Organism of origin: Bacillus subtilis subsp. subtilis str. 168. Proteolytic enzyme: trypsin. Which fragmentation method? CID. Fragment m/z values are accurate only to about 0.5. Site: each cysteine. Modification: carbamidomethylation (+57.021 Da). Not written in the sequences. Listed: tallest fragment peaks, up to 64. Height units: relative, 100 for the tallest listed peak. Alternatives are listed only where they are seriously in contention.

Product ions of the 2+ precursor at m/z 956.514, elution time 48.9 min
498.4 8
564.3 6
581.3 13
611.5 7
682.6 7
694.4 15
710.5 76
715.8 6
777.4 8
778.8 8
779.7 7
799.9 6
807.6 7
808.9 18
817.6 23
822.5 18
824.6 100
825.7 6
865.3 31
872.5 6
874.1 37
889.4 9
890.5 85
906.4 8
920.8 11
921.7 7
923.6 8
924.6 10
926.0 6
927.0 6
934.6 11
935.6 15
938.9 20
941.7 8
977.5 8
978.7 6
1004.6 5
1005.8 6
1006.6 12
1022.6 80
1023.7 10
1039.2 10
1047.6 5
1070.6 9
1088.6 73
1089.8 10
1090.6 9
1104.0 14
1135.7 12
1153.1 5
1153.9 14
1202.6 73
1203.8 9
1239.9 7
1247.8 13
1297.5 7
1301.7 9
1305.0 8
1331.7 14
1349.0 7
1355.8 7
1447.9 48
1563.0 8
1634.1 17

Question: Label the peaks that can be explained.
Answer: 498.4 -> b4+, 564.3 -> y5+, 611.5 -> b5+, 682.6 -> a6+, 710.5 -> b6+, 807.6 -> b7-NH3+, 817.6 -> b15++, 824.6 -> b7+, 825.7 -> b7+ iso1, 872.5 -> y8-H2O+, 874.1 -> b16++, 890.5 -> y8+, 1004.6 -> b9-H2O+, 1005.8 -> b9-NH3+, 1022.6 -> b9+, 1023.7 -> b9+ iso1, 1070.6 -> y10-H2O+, 1088.6 -> y10+, 1202.6 -> y11+, 1203.8 -> y11+ iso1, 1247.8 -> b11+, 1301.7 -> y12+, 1331.7 -> b12-NH3+, 1349.0 -> b12+, 1447.9 -> b13+, 1563.0 -> b14+, 1634.1 -> b15+

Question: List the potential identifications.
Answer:
1. RLIDIVNPTPQTVDALM[+15.9949]	almost certain, 99%

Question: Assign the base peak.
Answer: The peak at m/z 824.6 is the ion b7+, which here means the first 7 residues (RLIDIVN), charge 1+.

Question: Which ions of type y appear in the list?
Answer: y5, y8, y10, y11 and y12.